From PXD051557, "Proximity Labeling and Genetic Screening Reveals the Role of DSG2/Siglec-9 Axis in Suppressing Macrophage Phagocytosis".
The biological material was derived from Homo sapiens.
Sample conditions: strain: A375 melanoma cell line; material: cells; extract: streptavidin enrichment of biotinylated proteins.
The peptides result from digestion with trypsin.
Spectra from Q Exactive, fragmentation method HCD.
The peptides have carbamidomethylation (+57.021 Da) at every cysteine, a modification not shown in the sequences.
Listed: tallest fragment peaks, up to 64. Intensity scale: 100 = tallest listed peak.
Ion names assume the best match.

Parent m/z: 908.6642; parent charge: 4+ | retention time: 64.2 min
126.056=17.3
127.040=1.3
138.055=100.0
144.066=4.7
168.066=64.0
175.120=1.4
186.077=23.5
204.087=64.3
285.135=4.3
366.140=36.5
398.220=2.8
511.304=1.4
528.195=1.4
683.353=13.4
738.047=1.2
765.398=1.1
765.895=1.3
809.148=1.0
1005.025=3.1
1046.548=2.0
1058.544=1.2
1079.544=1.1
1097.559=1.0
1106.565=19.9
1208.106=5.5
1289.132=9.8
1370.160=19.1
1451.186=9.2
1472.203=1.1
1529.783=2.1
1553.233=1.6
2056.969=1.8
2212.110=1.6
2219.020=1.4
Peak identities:
* 138.055 = ox HexNAc fragment
* 144.066 = ox HexNAc fragment
* 168.066 = ox HexNAc-2H2O
* 175.120 = y1
* 186.077 = ox HexNAc-H2O
* 204.087 = ox HexNAc
* 285.135 = b2
* 366.140 = ox HexHexNAc
* 398.220 = b3
* 511.304 = b4
* 528.195 = ox Hex2HexNAc
* 683.353 = b6
* 738.047 = Y1+++
* 1005.025 = Y0++
* 1106.565 = Y1++
* 1208.106 = Y2++
* 1289.132 = Y3++
* 1370.160 = Y4++
* 1451.186 = Y5++
* 2212.110 = Y1
What it could be: {"FHLLGDPHTKN(HexNAc4Hex5)CTLSIR": "90%"}
Modified residues: an N-glycan of composition HexNAc4Hex5 on N11
Calculated monoisotopic mass: 3630.6129 Da
Precursor mass error: +4.1 ppm
Intensity explained: 92%
Bond coverage: 5 of 16
Protein's organism: Homo sapiens
Precursor neutral mass: 3630.628 Da
Order taken from the database: F1-H2, G5-D6, P7-I16